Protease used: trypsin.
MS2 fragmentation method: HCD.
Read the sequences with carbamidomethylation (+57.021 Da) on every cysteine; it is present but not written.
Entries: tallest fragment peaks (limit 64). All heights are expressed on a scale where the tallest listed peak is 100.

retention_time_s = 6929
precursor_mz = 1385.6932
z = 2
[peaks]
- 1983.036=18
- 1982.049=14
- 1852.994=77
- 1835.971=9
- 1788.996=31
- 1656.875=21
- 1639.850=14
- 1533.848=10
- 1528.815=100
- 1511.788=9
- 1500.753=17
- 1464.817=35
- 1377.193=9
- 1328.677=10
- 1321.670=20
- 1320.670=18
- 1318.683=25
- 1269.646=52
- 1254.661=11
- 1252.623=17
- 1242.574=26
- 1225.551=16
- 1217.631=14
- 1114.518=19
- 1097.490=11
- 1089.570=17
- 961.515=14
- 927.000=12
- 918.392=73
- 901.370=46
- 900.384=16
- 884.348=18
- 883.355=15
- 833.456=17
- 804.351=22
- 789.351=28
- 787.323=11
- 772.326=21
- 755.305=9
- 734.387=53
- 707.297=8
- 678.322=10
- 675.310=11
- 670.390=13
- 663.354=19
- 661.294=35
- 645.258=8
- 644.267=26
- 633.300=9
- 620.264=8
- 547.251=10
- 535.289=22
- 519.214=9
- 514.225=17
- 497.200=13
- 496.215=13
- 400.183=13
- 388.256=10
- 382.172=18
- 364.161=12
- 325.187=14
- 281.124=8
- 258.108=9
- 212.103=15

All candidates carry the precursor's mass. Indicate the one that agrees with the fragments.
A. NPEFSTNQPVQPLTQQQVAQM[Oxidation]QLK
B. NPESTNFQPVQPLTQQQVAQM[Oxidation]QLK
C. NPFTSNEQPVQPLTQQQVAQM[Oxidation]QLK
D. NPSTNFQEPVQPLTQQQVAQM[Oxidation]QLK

The answer is D, NPSTNFQEPVQPLTQQQVAQM[Oxidation]QLK. Matching b and y ions: 18 for A, 18 for B, 20 for C and 23 for D.

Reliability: secure
Assignments:
212.103: b(2)
258.108: int QE
281.124: b(3)-H2O
325.187: int PVQ
382.172: b(4)-H2O
388.256: y(3)
400.183: b(4)
496.215: b(5)-H2O
497.200: b(5)-NH3
514.225: b(5)
535.289: y(4)
547.251: int PSTNF
633.300: a(6)
644.267: b(6)-NH3
661.294: b(6)
663.354: y(5)
670.390: y(6)-CH4SO
675.310: int PSTNFQ
734.387: y(6)
772.326: b(7)-NH3
789.351: b(7)
833.456: y(7)
900.384: b(8)-H2O
901.370: b(8)-NH3
918.392: b(8)
927.000: y(16)^2
961.515: y(8)
1089.570: y(9)
1097.490: b(10)-NH3
1114.518: b(10)
1217.631: y(10)
1225.551: b(11)-NH3
1242.574: b(11)
1318.683: y(11)
1328.677: y(23)^2
1377.193: precursor-NH3^2
1464.817: y(13)-CH4SO
1511.788: y(13)-NH3
1528.815: y(13)
1639.850: y(14)-NH3
1656.875: y(14)
1788.996: y(16)-CH4SO
1835.971: y(16)-NH3
1852.994: y(16)
1982.049: y(17)
1983.036: y(17) iso1